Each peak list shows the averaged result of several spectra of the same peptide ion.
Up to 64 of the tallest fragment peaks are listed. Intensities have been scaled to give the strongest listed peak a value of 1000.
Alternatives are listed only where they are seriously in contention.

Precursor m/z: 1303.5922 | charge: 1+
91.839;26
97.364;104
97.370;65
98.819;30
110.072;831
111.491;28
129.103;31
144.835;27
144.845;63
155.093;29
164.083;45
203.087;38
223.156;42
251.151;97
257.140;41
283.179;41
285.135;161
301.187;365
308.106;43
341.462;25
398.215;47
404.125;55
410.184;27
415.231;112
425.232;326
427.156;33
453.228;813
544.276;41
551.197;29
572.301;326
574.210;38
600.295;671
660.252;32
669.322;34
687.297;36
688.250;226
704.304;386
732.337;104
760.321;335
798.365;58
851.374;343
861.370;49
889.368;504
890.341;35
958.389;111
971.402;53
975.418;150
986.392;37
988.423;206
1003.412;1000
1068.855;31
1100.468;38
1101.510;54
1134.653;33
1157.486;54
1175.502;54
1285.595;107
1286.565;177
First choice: AMLHFC[Carbamidomethyl]ENPGK, probability 99%
Modified residues: carbamidomethylation on C6
Calculated monoisotopic mass: 1302.5849 Da
Intensity explained: 87%
Bonds covered: 9 of 10
Protein: Aerobic respiration control protein ArcA (arcA, P0A9Q1)
Position in protein: 168-178
Protein's organism: Escherichia coli
Stretches of unproven order: A1-M2
What each peak is: imm(H) 110.072, y1-H2O 129.103, b2 203.087, internal LH-CO 223.156, internal LH 251.151, internal HF-CO 257.140, y3-H2O 283.179, internal HF 285.135, y3 301.187, internal FC[Carbamidomethyl] 308.106, internal LHF 398.215, internal C[Carbamidomethyl]EN 404.125, y4 415.231, a4 425.232, b4 453.228, y5 544.276, internal FC[Carbamidomethyl]EN 551.197, a5 572.301, internal HFC[Carbamidomethyl]E 574.210, b5 600.295, y6 704.304, a6 732.337, b6 760.321, y7 851.374, a7 861.370, b7 889.368, y8-NH3 971.402, a8 975.418, b8-NH3 986.392, y8 988.423, b8 1003.412, b9 1100.468, y9 1101.510, b10 1157.486, parent-H2O 1285.595, parent-NH3 1286.565

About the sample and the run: Sample species: Escherichia coli. Fragmentation was done with HCD.